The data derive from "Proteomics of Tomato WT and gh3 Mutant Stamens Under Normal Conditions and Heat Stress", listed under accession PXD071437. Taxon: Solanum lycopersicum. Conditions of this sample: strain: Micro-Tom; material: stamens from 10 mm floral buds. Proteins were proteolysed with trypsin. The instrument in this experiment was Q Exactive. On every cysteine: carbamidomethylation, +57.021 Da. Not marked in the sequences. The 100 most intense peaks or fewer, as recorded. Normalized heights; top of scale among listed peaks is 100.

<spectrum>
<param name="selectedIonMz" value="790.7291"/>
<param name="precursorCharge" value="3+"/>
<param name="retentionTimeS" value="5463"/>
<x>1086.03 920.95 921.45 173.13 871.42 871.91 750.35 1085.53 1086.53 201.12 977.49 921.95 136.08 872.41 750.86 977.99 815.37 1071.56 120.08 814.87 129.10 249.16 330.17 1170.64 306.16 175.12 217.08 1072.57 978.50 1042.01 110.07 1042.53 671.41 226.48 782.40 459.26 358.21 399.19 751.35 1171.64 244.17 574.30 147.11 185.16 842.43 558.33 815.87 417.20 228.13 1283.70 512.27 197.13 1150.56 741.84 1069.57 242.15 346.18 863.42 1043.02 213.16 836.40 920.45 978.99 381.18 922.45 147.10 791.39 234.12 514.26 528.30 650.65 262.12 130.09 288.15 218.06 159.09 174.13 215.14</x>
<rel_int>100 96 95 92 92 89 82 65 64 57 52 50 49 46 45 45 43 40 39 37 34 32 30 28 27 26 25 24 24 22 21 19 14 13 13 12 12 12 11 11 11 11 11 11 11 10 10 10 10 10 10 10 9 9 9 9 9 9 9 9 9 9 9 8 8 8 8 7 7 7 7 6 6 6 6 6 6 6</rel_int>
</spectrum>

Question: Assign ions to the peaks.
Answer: y17²⁺ 13C = 1086.03; y14²⁺ = 920.95; y14²⁺ 13C = 921.45; a2 = 173.13; y13²⁺ = 871.42; y13²⁺ 13C = 871.91; y11²⁺ = 750.35; y17²⁺ = 1085.53; y17²⁺ 13C2 = 1086.53; b2 = 201.12; y15²⁺ = 977.49; y14²⁺ 13C2 = 921.95; imm Y = 136.08; y13²⁺ 13C2 = 872.41; y11²⁺ 13C = 750.86; y15²⁺ 13C = 977.99; y12²⁺ 13C = 815.37; y12²⁺ = 814.87; int. LSE = 330.17; y2 = 306.16; y1 = 175.12; int. SE = 217.08; y15²⁺ 13C2 = 978.50; y16²⁺ = 1042.01; b4-H2O = 399.19; y11²⁺ 13C2 = 751.35; int. LV-CO = 185.16; y12²⁺ 13C2 = 815.87; b4 = 417.20; b5-H2O = 512.27; y11-NH3²⁺ = 741.84; int. LV = 213.16; y15²⁺ 13C3 = 978.99; y14²⁺ 13C3 = 922.45; int. LRDE = 514.26; b3 = 288.15; a2 13C = 174.13

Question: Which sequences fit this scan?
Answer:
- SLSELVLEPLRDEQYYEMR (prob. 99%)